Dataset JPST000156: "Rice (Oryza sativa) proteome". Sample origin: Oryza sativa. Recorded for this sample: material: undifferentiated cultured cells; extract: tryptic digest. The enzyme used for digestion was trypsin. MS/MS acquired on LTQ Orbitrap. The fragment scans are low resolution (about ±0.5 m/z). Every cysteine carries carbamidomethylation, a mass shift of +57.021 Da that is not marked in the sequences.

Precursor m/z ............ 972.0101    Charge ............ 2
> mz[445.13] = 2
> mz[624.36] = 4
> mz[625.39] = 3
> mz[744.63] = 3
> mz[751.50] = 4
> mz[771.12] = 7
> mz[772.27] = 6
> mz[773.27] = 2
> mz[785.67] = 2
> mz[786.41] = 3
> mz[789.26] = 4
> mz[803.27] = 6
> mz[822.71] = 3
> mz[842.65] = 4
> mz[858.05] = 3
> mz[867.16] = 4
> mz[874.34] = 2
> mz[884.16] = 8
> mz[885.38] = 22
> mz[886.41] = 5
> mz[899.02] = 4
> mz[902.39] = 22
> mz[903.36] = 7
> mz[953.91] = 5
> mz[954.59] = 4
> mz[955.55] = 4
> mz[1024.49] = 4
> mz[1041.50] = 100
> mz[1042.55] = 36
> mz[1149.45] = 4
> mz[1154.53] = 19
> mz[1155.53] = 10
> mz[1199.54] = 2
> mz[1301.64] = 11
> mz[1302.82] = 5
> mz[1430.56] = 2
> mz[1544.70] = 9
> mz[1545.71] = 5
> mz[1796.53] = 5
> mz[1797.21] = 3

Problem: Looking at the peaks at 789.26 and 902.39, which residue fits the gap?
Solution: gap=113.13; residue=leucine or isoleucine (L/I); residue mass=113.08

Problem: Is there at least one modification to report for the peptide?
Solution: Modifications to report: none.

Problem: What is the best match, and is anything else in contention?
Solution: EVAVNEFLPAEDAINAIK [99%]

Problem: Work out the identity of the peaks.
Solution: 445.13 [y4], 624.36 [b6-H2O], 789.26 [b7], 858.05 [y16^2], 874.34 [a8], 885.38 [b8-NH3], 886.41 [b8-NH3 isotope], 902.39 [b8], 903.36 [b8 isotope], 1024.49 [y10-NH3], 1041.50 [y10], 1042.55 [y10 isotope], 1154.53 [y11], 1155.53 [y11 isotope], 1199.54 [b11], 1301.64 [y12], 1302.82 [y12 isotope], 1430.56 [y13], 1544.70 [y14], 1545.71 [y14 isotope]

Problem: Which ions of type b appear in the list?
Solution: b7, b8 and b11.

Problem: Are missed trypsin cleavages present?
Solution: Missed sites: 0.

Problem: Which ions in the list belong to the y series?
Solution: y4, y10, y11, y12, y13, y14 and y16.